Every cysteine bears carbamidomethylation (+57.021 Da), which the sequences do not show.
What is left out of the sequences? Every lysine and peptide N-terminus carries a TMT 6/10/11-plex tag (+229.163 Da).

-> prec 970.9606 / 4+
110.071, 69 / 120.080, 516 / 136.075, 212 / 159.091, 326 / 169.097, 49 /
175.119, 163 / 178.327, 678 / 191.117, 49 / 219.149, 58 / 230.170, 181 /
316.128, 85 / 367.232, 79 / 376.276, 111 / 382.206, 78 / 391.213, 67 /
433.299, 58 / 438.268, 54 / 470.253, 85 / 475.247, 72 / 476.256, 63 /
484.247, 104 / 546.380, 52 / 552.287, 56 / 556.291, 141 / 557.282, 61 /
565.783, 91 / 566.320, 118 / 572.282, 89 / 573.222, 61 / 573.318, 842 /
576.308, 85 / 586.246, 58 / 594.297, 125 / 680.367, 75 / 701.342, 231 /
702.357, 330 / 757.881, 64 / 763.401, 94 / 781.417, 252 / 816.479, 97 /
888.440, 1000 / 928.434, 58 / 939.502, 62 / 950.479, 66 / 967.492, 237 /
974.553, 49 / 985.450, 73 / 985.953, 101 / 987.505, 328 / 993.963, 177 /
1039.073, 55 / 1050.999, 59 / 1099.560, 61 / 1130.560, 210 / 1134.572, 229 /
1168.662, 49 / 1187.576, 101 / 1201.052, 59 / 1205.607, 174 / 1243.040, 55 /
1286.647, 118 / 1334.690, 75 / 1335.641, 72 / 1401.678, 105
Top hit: HAQGGTWYGVDINNEDIADNFEAFVWEPAMVR - 99%
Modified residues: only the fixed ones
Mass error: -0.5 ppm
Matched intensity: 77%
Bonds covered: 20 of 31
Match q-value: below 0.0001
From protein: T-complex protein 1 subunit eta (CCT7, Q99832)
Position in protein: 468-499
Precursor neutral mass: 3879.813 Da
Residues the ladder does not order: N13-D16, I17-E22, A29-V31
Fragment assignments:
| m/z | ion |
|---|---|
| 888.440 | y7 |
| 573.318 | y5 |
| 120.080 | immonium F |
| 702.357 | y6 |
| 987.505 | y8 |
| 159.091 | immonium W |
| 781.417 | b6 |
| 967.492 | b7 |
| 701.342 | b11^2+ |
| 1134.572 | y9 |
| 136.075 | immonium Y |
| 1130.560 | b8 |
| 230.170 | cleaved tag |
| 993.963 | b16^2+ |
| 1205.607 | y10 |
| 175.119 | y1 |
| 556.291 | y5-NH3 |
| 594.297 | b9^2+ |
| 1286.647 | b10 |
| 566.320 | b3 |
| 1401.678 | b11 |
| 484.247 | b7^2+ |
| 985.953 | b16-NH3^2+ iso1 |
| 1187.576 | b9 |
| 763.401 | b6-H2O |
| 565.783 | b8^2+ |
| 316.128 | internal-WE |
| 367.232 | b1 |
| 382.206 | b6-H2O^2+ |
| 680.367 | b5 |
| 985.450 | b16-NH3^2+ |
| 475.247 | b7-H2O^2+ |
| 110.071 | immonium H |
| 391.213 | b6^2+ |
| 950.479 | b7-NH3 |
| 757.881 | b12^2+ |
| 476.256 | y4 |
| 939.502 | a7 |
| 438.268 | b2 |
| 169.097 | internal-PA |

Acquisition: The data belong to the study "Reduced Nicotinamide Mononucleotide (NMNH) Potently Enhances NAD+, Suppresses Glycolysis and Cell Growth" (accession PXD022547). Taxon: Homo sapiens. Sample details: material: cultured cells. The peptides come from proteins digested with trypsin. Spectra were recorded on Orbitrap Fusion Lumos using HCD fragmentation.